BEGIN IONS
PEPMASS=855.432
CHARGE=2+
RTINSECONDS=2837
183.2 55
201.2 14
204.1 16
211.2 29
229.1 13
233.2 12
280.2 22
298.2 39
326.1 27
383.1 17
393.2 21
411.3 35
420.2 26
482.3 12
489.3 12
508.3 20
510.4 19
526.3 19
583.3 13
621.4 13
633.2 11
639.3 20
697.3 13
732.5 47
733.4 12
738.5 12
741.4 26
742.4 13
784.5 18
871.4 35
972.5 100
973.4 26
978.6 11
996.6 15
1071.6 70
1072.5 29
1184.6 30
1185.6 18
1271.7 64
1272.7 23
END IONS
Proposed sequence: IDPLSLVTSSNYSEGK
Confidence: near certain
Modifications: none; Chemical formula: C74H120N18O28; Bonds covered: 12 of 15; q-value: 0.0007; From protein: Endoglucanase G (celCCG, P37700); Location: 544-559; Taxon: Ruminiclostridium cellulolyticum; Cleavage: one end was not made by the enzyme
Annotation:
* 972.5 = y9
* 1071.6 = y10
* 1271.7 = y12
* 732.5 = y14-H2O 2+
* 298.2 = a3
* 871.4 = y8
* 411.3 = a4
* 1184.6 = y11
* 1072.5 = y10 isotope
* 211.2 = b2-H2O
* 326.1 = b3
* 420.2 = y4
* 973.4 = y9 isotope
* 741.4 = y14 2+
* 639.3 = b6
* 508.3 = b5-H2O
* 526.3 = b5
* 784.5 = y7
* 1185.6 = y11 isotope
* 204.1 = y2
* 201.2 = a2
* 697.3 = y6
* 229.1 = b2
* 583.3 = y5
* 621.4 = b6-H2O
* 738.5 = b7

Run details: Recorded for this sample: organism: Ruminiclostridium cellulolyticum + Desulfovibrio vulgaris + Methanospirillum hungatei + Methanosaeta concilii; strain: H10 + Hildenborough + JF-1 + GP6; material: cells (quad-culture cell pellet); medium: modified VM medium with 10 g/L cellulose. Peptides were produced with trypsin as the protease. Acquisition details: instrument LTQ Orbitrap Elite, fragmentation HCD. Fragments were measured at unit resolution, so match them within 0.5 m/z.